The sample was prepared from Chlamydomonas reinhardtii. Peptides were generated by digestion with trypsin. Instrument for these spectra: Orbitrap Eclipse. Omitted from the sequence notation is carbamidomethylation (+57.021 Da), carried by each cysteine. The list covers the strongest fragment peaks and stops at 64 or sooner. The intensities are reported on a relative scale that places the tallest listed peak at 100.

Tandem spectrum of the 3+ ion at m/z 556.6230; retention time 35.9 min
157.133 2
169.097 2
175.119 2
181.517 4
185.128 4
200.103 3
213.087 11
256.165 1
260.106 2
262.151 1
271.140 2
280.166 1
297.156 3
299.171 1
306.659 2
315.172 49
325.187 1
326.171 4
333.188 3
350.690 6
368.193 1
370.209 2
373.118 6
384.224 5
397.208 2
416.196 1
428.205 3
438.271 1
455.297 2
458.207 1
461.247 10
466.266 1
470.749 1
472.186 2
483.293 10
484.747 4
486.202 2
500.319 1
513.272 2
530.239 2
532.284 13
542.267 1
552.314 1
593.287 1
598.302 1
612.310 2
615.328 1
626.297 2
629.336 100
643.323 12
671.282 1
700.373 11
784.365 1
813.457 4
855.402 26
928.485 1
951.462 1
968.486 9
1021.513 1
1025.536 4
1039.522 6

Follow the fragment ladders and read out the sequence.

For the precursor at m/z 556.6230 in charge state 3+, the neutral mass is 1666.847 Da.

y series, reading in from the C-terminus, initial value water plus a proton (19.018):
y1 175.119: +156.101 = R
y2 262.151: +87.032 = S
y3 333.188: +71.037 = A
y4 461.247: +128.059 = Q
y5 532.284: +71.037 = A
y6 629.336: +97.052 = P
y7 700.373: +71.037 = A
y8 813.457: +113.084 = L/I
y9 928.485: +115.028 = D
y10 1025.536: +97.051 = P
Mass difference, last y ion to MH+: 642.32 = a gap, left open

Beginning at a proton (1.007), read the b ions from the N-terminus:
b2 185.128: +184.121 = maybe A + L/I; order not shown
b3 256.165: +71.037 = A
b4 384.224: +128.059 = Q
b5 483.293: +99.069 = V
b6 643.323: +160.030 = C(+57.02)
b8 855.402: +212.079 = maybe D + P; order not shown
b9 968.486: +113.084 = L/I
b10 1039.522: +71.036 = A

Sequence with mass gaps: [gap 184.121]AQVCPDLAPAQASR. L is written for L/I.

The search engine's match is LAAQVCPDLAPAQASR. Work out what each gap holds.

The gap of 184.121 is LA, calculated 184.121.
Its calculated mass is 1666.846 Da, and the precursor gives 1666.847.

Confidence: 99%
Peak labels:
a2: 157.13
int(AP): 169.10
y1: 175.12
b2: 185.13
int(AQ): 200.10
int(PD): 213.09
b3: 256.17
int(VC): 260.11
y2: 262.15
int(AAQ): 271.14
int(PAQ): 297.16
int(AQV): 299.17
y6-NH3++: 306.66
y6++: 315.17
int(PDL): 326.17
y3: 333.19
y7++: 350.69
int(APAQ): 368.19
int(AAQV): 370.21
int(CPD): 373.12
b4: 384.22
int(PDLA): 397.21
a5: 455.30
y4: 461.25
b5-NH3: 466.27
int(VCPD): 472.19
b5: 483.29
int(CPDL): 486.20
y10++: 513.27
y5: 532.28
y11++: 593.29
y6-NH3: 612.31
a6: 615.33
b6-NH3: 626.30
y6: 629.34
b6: 643.32
y7: 700.37
y8: 813.46
b8: 855.40
y9: 928.49
b9-NH3: 951.46
b9: 968.49
b10-H2O: 1021.51
y10: 1025.54
b10: 1039.52